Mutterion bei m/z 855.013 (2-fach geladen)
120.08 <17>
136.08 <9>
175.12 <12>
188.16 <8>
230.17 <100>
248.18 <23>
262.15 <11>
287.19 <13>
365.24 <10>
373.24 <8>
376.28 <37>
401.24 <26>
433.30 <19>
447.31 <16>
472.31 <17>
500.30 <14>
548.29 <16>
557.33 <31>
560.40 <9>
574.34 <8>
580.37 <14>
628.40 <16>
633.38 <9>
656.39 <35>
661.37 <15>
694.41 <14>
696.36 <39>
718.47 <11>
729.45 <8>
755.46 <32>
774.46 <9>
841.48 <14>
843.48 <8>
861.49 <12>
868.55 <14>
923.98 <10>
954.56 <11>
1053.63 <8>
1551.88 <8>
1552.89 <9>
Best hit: [TMT6plex]-GNVGVVLFNFGK[TMT6plex]
Confidence in the match: 0.99
Chemical formula: C75[13C]8H131N17[15N]2O19
Protein's organism: Homo sapiens
Precursor neutral mass: 1708.011 Da
Identified fragments:
120.08 <17> <F immonium>
136.08 <9> <?>
175.12 <12> <?>
188.16 <8> <?>
230.17 <100> <tag ion>
248.18 <23> <?>
262.15 <11> <?>
287.19 <13> <b1>
365.24 <10> <?>
373.24 <8> <a2>
376.28 <37> <y1>
401.24 <26> <b2>
433.30 <19> <y2>
447.31 <16> <?>
472.31 <17> <a3>
500.30 <14> <b3>
548.29 <16> <?>
557.33 <31> <b4>
560.40 <9> <?>
574.34 <8> <?>
580.37 <14> <y3>
628.40 <16> <a5>
633.38 <9> <?>
656.39 <35> <b5>
661.37 <15> <?>
694.41 <14> <y4>
696.36 <39> <?>
718.47 <11> <?>
729.45 <8> <?>
755.46 <32> <b6>
774.46 <9> <?>
841.48 <14> <y5>
843.48 <8> <?>
861.49 <12> <?>
868.55 <14> <b7>
923.98 <10> <?>
954.56 <11> <y6>
1053.63 <8> <y7>
1551.88 <8> <?>
1552.89 <9> <?>

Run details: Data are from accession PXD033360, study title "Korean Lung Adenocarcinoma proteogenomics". The origin of the sample is Homo sapiens. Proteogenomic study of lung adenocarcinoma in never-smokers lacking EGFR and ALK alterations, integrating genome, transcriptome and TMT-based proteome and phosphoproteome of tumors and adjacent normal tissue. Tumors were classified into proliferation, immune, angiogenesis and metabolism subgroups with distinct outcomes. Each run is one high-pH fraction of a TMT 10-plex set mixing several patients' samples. Experimental condition: material: lung tissue; clinical group: never-smoker lung adenocarcinoma without EGFR or ALK alteration; extract: tryptic peptides, high-pH reversed-phase fraction, global proteome; fraction: 5. Peptides were generated by digestion with trypsin. Instrument: Q Exactive; fragmentation: HCD.